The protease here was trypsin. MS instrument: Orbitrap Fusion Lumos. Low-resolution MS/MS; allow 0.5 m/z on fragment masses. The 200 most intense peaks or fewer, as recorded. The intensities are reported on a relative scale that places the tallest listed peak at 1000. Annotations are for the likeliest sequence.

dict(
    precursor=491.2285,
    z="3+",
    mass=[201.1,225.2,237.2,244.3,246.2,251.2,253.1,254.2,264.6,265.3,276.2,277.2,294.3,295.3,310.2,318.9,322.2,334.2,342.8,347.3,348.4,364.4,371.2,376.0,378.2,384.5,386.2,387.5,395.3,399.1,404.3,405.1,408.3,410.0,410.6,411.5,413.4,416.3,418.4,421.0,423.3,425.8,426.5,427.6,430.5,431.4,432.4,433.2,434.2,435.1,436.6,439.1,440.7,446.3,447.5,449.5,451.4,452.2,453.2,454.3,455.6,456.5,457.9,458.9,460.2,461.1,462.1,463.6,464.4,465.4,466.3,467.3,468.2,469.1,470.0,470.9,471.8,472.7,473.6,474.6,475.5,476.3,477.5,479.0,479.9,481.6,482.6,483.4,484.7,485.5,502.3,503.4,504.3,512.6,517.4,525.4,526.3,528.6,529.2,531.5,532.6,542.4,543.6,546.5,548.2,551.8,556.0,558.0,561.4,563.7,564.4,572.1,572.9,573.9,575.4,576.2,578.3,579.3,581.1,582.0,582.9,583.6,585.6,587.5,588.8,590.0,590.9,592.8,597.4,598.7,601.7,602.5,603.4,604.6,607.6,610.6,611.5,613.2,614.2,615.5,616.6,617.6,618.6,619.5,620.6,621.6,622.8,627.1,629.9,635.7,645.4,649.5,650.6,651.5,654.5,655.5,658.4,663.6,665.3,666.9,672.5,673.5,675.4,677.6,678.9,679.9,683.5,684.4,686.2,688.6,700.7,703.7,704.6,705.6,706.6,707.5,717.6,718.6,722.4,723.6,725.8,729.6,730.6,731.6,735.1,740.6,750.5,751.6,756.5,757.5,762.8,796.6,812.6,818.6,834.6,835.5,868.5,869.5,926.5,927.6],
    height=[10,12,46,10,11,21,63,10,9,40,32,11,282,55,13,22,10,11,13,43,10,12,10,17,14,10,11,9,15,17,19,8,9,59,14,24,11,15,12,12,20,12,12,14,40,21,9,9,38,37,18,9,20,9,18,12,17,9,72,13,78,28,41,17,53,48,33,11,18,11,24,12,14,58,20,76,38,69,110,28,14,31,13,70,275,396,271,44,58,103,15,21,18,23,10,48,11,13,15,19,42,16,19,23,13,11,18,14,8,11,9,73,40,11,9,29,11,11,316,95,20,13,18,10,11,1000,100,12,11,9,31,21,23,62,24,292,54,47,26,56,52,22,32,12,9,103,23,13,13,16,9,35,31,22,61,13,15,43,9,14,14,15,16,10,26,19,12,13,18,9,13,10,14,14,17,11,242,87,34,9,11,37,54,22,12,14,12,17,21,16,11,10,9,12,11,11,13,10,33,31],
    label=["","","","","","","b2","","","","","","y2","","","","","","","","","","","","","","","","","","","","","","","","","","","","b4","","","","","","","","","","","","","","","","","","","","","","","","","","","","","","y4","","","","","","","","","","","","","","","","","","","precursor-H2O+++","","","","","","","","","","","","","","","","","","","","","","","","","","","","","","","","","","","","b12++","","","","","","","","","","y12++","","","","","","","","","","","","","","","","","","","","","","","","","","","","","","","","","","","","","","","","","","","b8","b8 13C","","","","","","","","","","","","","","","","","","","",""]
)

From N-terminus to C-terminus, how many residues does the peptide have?
Residue count: 14.

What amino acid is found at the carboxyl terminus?
Lysine, K.

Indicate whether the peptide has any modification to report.
The answer is no.

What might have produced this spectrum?
DHGLGGNAHFGDFK - 99%

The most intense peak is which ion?
The peak at m/z 590.0 comes from b12++, that is, the first 12 residues (DHGLGGNAHFGD), charge 2+.

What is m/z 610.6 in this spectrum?
m/z 610.6 = y12++; the last 12 residues (GLGGNAHFGDFK), charge 2+.

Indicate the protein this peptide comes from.
BURP domain-containing protein (SELMODRAFT_229182, D8SSC1), residues 160 to 173 (shared; other genes: 2).

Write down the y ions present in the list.
y2, y4 and y12.